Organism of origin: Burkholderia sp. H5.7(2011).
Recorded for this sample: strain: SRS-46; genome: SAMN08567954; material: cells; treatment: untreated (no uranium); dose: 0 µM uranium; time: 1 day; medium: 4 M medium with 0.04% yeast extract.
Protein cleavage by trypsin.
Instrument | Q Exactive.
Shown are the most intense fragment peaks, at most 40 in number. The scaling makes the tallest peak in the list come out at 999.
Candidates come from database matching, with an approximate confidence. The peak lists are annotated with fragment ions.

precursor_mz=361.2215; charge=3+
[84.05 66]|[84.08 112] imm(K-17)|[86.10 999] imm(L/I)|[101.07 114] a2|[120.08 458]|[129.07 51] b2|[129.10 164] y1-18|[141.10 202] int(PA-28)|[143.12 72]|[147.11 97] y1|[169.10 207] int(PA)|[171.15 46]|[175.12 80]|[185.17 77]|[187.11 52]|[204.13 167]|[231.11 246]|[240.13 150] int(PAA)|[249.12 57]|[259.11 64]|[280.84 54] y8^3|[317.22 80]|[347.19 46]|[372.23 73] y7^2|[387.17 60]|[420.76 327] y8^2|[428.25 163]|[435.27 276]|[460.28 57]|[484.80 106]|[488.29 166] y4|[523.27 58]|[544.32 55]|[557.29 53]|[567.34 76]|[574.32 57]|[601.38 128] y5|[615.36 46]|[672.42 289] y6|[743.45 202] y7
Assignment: AGLPAALANRK, confident, 99%
Modified residues: none | Molecular formula: C47H84N16O13 | Monoisotopic mass: 1080.6404 Da | Neutral mass: 1080.643 Da